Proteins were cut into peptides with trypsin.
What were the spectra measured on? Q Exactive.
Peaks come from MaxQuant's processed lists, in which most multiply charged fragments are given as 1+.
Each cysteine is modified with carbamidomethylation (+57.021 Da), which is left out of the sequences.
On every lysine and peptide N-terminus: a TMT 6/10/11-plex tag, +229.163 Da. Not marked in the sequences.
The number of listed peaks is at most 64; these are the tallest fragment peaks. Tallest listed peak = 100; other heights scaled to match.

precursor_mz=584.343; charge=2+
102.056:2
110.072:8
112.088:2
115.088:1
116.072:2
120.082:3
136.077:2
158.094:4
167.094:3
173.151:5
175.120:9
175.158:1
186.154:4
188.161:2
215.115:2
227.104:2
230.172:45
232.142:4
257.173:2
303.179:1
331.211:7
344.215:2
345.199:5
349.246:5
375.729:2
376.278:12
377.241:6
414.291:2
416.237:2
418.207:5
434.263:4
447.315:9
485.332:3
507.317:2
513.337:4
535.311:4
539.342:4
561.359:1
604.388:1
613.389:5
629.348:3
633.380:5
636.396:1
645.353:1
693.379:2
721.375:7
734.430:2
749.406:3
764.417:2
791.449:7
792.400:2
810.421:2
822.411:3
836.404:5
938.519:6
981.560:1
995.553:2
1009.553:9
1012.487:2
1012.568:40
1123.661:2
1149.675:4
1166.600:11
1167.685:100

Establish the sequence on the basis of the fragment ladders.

Given a precursor m/z of 584.343 and a charge of 2+, the neutral mass equals 1166.671 Da.

y series (read from the C-terminus; start 19.018, water plus a proton):
y1 376.278: +357.260 = K(+229.16)
y2 447.315: +71.037 = A
y? 633.380: +186.065 = maybe W, or A + D, or E + G; order not shown
y? 734.430: +101.050 = T
y? 791.449: +57.019 = G
What remains between the final y ion and the whole peptide (MH+)? 376.23 = F with the terminal +229.16

b series, N-terminal end first, starting from the mass of a proton (1.007):
b1 377.241: +376.234 = F with the terminal +229.16
b2 434.263: +57.022 = G
b3 535.311: +101.048 = T
b? 721.375: +186.064 = maybe W, or A + D, or E + G; order not shown
Last b ion to whole peptide (MH+, less water): 428.29 = maybe A + K(+229.16); order not shown

Together the steps give FGT<gap 186.064>AK, with each open stretch written as its mass.

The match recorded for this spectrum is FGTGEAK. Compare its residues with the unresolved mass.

186.064 Da is GE, whose residues add up to 186.064.
Whole peptide: calculated 1166.670 Da, measured 1166.671.

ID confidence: 95%
Assignments: 376.28 = y1, 447.32 = y2, 633.38 = y4, 734.43 = y5, 791.45 = y6, 377.24 = b1, 434.26 = b2, 535.31 = b3, 721.38 = b5, 349.25 = a1, 507.32 = a3, 693.38 = a5, 1167.69 = precursor, 102.06 = imm. E, 120.08 = imm. F, 230.17 = whole tag